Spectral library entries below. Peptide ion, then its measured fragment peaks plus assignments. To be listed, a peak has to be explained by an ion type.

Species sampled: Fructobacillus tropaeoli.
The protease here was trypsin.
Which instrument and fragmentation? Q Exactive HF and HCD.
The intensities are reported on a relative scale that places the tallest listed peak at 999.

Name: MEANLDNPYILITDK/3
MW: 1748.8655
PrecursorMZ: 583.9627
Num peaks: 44
70.066 999 P immonium
74.060 17 y1^2
84.081 61 K-NH3 immonium
86.097 711 L/I immonium
87.056 202 N immonium
88.040 120 D immonium
102.055 33 E immonium
104.053 348 M immonium
129.102 102 y1-H2O
130.086 51 y1-NH3
136.076 244 Y immonium
147.113 151 y1
186.087 92 AN internal
199.180 80 IL-CO internal
200.139 38 NL-CO internal
227.175 112 IL internal
228.133 32 NL internal
230.077 36 DN internal
233.095 140 a2
233.128 167 PY-CO internal
244.129 23 y2-H2O
249.158 19 YI-CO internal
261.089 144 b2
261.122 95 PY internal
262.140 112 y2
277.153 30 YI internal
297.118 26 EAN-H2O internal
299.170 18 ANL internal
315.130 32 EAN internal
332.127 35 b3
343.160 40 NLD internal
345.176 19 y3-H2O
363.188 234 y3
374.208 61 PYI internal
390.237 29 YIL internal
414.198 31 ANLD internal
446.168 72 b4
476.272 143 y4
481.777 20 y8^2
487.289 34 PYIL internal
559.252 33 b5
589.354 184 y5
674.276 28 b6
702.439 110 y6
How sure: secure